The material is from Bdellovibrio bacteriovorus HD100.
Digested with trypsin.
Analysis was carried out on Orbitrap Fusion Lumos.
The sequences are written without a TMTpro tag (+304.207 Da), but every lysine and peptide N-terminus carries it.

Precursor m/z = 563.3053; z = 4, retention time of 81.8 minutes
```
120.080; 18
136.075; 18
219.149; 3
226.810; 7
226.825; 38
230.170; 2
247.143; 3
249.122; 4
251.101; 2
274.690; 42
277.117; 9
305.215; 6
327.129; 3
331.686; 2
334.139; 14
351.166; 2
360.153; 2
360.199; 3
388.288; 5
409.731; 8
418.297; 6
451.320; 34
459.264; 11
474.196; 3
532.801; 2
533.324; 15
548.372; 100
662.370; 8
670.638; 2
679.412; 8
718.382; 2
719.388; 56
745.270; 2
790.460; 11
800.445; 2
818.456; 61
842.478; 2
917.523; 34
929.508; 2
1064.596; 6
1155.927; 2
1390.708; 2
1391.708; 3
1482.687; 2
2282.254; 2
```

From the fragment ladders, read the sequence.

Since the precursor at m/z 563.3053 has charge 4+, its neutral mass is 2249.192 Da.

Take water plus a proton (19.018) as the start and read the y series from the C-terminus:
y1 451.320: +432.302 = K(+304.21)
y2 548.372: +97.052 = P
y3 679.412: +131.040 = M
y4 842.478: +163.066 = Y
y5 929.508: +87.030 = S
Delta mass, final y ion to intact peptide (MH+): 1320.69 = a gap, left open

Reading the b ions from the N-terminus, with a proton (1.007) as the start:
b1 418.297: +417.290 = L/I with the terminal +304.21
b2 533.324: +115.027 = D
b3 662.370: +129.046 = E
b4 719.388: +57.018 = G
b5 818.456: +99.068 = V
b6 917.523: +99.067 = V
b7 1064.596: +147.073 = F

Given the precursor mass, the b ion at 1064.596 and the y ion at 929.508 break bonds that are 257.10 apart: a mass that would fit A + W, or E + Q

From these steps alone: LDEGVVF<257.10>SYMPK. Each L may be isoleucine.

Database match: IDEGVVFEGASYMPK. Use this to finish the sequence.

- EGA: calculated 257.101, observed 257.10
Calculated mass 2249.190 Da; observed 2249.192 Da.

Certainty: almost certain
Explained peaks: imm(F) (120.080); imm(Y) (136.075); int VF-CO (219.149); int VF (247.143); int FE-CO (249.122); int SY (251.101); y2^2+ (274.690); int FE (277.117); tag ion (305.215); int FEG (334.139); b1 (418.297); y1 (451.320); b2 (533.324); y2 (548.372); b3 (662.370); y3 (679.412); b4 (719.388); a5 (790.460); b5-H2O (800.445); b5 (818.456); y4 (842.478); b6 (917.523); y5 (929.508); b7 (1064.596); b11-H2O (1390.708); b11-H2O 13C (1391.708)